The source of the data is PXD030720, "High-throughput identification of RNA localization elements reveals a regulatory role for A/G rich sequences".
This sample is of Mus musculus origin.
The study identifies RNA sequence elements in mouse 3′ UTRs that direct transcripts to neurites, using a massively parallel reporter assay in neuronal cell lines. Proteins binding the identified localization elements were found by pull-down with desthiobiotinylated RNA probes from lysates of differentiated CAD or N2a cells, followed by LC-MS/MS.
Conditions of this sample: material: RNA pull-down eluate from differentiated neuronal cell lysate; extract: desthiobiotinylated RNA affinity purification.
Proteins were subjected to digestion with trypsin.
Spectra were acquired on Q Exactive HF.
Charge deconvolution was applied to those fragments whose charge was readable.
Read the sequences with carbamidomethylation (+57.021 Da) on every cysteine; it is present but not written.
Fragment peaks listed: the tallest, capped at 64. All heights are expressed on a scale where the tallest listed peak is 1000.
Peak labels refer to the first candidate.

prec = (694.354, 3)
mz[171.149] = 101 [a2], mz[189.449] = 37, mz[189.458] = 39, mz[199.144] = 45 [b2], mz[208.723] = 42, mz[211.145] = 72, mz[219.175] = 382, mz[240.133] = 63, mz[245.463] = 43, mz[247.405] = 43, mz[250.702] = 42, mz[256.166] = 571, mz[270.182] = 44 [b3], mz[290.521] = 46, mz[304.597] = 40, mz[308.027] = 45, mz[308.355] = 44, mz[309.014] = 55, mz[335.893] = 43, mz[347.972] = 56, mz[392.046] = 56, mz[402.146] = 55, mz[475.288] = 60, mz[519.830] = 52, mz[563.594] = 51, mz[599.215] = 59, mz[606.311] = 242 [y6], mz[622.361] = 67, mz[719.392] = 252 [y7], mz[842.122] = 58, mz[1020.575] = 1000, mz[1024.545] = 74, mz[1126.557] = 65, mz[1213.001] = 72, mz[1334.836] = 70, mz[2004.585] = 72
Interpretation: VVALSMSPVDDTFISGSLDK
Assignment confidence: 60%
Measured neutral mass: 2080.040 Da